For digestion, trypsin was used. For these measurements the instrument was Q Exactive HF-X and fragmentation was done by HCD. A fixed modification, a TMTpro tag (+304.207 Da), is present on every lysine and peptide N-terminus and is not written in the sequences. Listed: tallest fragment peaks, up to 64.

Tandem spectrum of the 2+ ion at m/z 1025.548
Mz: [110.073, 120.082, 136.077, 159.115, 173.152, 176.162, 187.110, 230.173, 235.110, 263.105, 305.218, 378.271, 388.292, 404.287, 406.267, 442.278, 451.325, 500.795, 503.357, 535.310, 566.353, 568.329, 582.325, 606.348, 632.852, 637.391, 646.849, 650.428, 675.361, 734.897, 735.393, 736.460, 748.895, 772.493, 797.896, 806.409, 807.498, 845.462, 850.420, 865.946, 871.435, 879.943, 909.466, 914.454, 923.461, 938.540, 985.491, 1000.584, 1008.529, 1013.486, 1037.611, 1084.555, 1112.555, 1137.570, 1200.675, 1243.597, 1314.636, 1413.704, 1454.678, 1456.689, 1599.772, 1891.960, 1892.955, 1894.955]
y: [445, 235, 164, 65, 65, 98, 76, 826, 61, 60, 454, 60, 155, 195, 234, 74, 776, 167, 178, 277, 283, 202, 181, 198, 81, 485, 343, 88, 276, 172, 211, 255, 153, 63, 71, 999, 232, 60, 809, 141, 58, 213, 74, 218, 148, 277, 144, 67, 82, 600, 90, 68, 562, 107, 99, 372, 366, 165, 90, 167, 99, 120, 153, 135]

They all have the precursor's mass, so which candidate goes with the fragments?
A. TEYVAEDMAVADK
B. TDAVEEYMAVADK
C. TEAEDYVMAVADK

TEAEDYVMAVADK, choice C. Looking at matched b and y ions, we get 13 for A, 12 for B and 19 for C.

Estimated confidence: 99%
Fragment assignments:
  850.420 b5
  451.325 y1
  1013.486 b6
  1112.555 b7
  637.391 y3
  305.218 tag ion
  1243.597 b8
  1314.636 b9
  566.353 y2
  938.540 y6
  535.310 b2
  736.460 y4
  406.267 b1
  807.498 y5
  735.393 b4
  606.348 b3
  1413.704 b10
  136.077 immonium Y
  985.491 a6
  1599.772 b12
  1200.675 y8
  1037.611 y7
  1084.555 a7
  378.271 a1